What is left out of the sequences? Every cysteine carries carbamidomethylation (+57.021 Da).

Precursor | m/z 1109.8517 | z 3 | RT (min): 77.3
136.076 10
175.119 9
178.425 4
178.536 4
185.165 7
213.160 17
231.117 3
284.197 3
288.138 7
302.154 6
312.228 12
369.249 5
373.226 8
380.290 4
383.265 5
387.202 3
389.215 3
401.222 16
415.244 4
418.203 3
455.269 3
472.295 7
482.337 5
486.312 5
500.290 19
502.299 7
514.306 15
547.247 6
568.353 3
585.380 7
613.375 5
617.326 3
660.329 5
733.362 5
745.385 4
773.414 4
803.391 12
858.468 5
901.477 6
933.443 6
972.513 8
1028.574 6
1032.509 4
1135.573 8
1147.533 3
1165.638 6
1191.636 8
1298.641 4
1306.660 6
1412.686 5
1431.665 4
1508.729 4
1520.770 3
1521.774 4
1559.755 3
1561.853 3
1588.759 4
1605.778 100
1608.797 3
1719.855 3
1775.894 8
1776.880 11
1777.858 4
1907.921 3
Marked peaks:
136.076,Imm-Y
175.119,y1
418.203,y3
547.247,y4
660.329,y5
733.362,b6
773.414,y6
901.477,y7
933.443,b8
972.513,y8
1032.509,b9
1135.573,y9
1147.533,b10
1298.641,y10
1412.686,y11
1559.755,y12
Putative peptide: NRYEAVAEVDETIDYFNYYAQLLEENR
Probability correct: 0.99
Formula: C148H215N37O51 | Precursor error: -1.0 ppm | Explained intensity: 18% | Cleavages seen: 15 of 26 | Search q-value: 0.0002 | Residues the ladder does not order: N1-V6, A7-E8, E11-Y15, E25-N26

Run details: Recorded for this sample: organism: Metallosphaera javensis and Candidatus Micrarchaeota ARM-1; material: whole cells; treatment: co-culture with symbiont ARM-1. Digestion: trypsin. Acquisition: HCD on Orbitrap Exploris 480.